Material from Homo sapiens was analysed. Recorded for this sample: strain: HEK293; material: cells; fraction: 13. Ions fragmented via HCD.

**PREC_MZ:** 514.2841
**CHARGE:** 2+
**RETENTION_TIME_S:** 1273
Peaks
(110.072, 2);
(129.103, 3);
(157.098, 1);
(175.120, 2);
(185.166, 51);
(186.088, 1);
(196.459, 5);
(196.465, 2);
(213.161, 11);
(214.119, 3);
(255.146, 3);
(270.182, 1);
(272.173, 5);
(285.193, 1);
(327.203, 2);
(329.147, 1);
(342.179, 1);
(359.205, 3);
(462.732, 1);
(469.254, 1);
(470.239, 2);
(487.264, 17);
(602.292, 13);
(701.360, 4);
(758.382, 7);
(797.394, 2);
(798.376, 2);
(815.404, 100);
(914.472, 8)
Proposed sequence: LVGGVDQSPR
Match confidence: almost certain, 99%
Calculated monoisotopic mass: 1026.5458 Da; Intensity explained: 95%; Cleavages seen: 9 of 9; Protein match: DNA replication licensing factor MCM7 (MCM7, P33993); Residues: 358-367; Taxon: Homo sapiens; Measured neutral mass: 1026.554 Da; Residues the ladder does not order: none
Identified fragments: 815.404 [y8], 185.166 [a2], 487.264 [y4], 602.292 [y5], 213.161 [b2], 914.472 [y9], 758.382 [y7], 272.173 [y2], 701.360 [y6], 359.205 [y3], 255.146 [y2-NH3], 214.119 [int(VGG)], 129.103 [int(VG-CO)], 798.376 [y8-NH3], 327.203 [b4], 797.394 [y8-H2O], 470.239 [y4-NH3], 175.120 [y1], 270.182 [b3], 469.254 [y4-H2O], 157.098 [int(VG)], 342.179 [y3-NH3], 329.147 [int(GGVD)]